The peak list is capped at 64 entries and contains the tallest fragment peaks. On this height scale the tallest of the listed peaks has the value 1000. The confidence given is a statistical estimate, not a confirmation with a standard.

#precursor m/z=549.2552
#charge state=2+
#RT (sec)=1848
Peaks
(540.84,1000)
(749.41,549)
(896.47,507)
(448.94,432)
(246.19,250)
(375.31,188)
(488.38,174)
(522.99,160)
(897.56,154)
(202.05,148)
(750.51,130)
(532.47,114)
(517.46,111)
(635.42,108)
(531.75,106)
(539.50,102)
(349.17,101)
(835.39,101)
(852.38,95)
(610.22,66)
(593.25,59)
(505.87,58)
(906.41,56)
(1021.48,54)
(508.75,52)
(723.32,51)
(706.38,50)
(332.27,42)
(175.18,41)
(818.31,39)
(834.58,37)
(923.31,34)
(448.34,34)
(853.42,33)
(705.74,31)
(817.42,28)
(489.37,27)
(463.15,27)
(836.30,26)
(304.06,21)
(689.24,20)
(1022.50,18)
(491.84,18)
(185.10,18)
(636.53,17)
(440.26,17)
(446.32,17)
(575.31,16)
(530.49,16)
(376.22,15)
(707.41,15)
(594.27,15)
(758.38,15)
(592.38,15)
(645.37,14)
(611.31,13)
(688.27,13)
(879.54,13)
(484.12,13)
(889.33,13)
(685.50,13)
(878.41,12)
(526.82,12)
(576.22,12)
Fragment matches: y1 at 175.18; y2 at 246.19; y3 at 375.31; y4 at 488.38; y5 at 635.42; y6 at 749.41; y7 at 896.47; y7^2+ at 448.94; y8^2+ at 505.87; b2 at 202.05; b3 at 349.17; b4 at 463.15; b5 at 610.22; b6 at 723.32; b7 at 852.38; b8 at 923.31; b3-17 at 332.27; b5-17 at 593.25; b6-17 at 706.38; b7-17 at 835.39; b8-17 at 906.41; y3 isotope at 376.22; y4 isotope at 489.37; b5-17 isotope at 594.27; b5 isotope at 611.31; y5 isotope at 636.53; b6-17 isotope at 707.41; y6 isotope at 750.51; b7-17 isotope at 836.30; b7 isotope at 853.42; y7 isotope at 897.56
Match: SNFNM(+15.99)LEAR, probability 0.99
Elemental formula: C45H72N14O16S; Mass error: -1.2 ppm; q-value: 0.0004; Residues the ladder does not order: none

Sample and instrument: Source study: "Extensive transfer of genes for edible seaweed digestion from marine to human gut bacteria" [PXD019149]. Species: Bacteroides thetaiotaomicron. Cells harvested in mid-exponential phase; soluble proteome by sonication, then SDS-PAGE with 10 gel slices and trypsin digestion; nano-UPLC C18 reversed-phase on LTQ-Orbitrap. The enzyme used for digestion was trypsin. Acquisition details: instrument LTQ Orbitrap Classic, fragmentation CID. Low-resolution MS/MS; allow 0.5 m/z on fragment masses.